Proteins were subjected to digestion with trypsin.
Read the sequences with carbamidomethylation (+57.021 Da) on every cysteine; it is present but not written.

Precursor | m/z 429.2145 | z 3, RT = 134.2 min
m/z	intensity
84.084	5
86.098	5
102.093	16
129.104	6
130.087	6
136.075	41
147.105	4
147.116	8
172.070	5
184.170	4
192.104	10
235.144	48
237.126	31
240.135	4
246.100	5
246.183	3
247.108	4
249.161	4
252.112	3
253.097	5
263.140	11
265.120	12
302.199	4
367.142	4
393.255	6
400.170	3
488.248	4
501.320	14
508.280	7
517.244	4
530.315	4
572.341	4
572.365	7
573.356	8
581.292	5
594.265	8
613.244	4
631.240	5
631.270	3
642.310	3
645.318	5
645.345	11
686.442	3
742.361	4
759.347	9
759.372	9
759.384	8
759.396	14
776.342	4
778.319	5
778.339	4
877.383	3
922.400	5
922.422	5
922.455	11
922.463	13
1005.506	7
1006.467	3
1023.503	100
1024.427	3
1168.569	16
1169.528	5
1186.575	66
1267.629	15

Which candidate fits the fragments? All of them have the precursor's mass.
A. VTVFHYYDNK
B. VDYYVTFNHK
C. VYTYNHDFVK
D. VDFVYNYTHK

C fits best. Series b and y, matched ions: 2 for A, 2 for B, 11 for C and 2 for D.

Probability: 0.99
What each peak is:
m/z 147.116: y1
m/z 246.183: y2
m/z 393.255: y3
m/z 508.280: y4
m/z 645.345: y5
m/z 759.384: y6
m/z 922.455: y7
m/z 1023.503: y8
m/z 1186.575: y9
m/z 263.140: b2
m/z 778.339: b6
m/z 129.104: y1-H2O
m/z 130.087: y1-NH3
m/z 742.361: y6-NH3
m/z 1005.506: y8-H2O
m/z 1006.467: y8-NH3
m/z 1168.569: y9-H2O
m/z 1169.528: y9-NH3
m/z 235.144: a2
m/z 237.126: int YT-CO
m/z 247.108: int YT-H2O
m/z 252.112: int NH
m/z 253.097: int HD
m/z 265.120: int YT
m/z 367.142: int NHD
m/z 400.170: int HDF
m/z 84.084: imm. K-NH3
m/z 136.075: imm. Y